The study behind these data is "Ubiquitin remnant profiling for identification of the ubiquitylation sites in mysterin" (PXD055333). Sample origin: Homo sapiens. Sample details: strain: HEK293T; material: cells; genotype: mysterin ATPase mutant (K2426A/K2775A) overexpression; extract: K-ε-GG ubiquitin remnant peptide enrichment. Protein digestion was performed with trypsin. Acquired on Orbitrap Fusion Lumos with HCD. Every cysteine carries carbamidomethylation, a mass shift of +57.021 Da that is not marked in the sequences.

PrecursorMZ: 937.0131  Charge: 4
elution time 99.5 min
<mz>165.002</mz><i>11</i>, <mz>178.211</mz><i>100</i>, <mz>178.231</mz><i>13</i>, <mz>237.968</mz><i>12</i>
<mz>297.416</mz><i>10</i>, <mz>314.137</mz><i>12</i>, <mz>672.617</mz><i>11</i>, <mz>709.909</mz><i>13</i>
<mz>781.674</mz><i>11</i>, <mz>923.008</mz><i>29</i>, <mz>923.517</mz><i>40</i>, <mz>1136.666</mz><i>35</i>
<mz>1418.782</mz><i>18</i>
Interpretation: ELSLTK[+114.0429]EEELLFLQLPDTLPGQPPTQDIKPIK
Est. probability: 60%
Neutral mass: 3744.023 Da
Annotated peaks: 314.14 = int PDT, 709.91 = y13++, 923.01 = y17++, 923.52 = y17++ iso1, 1136.67 = y10+, 1418.78 = y13+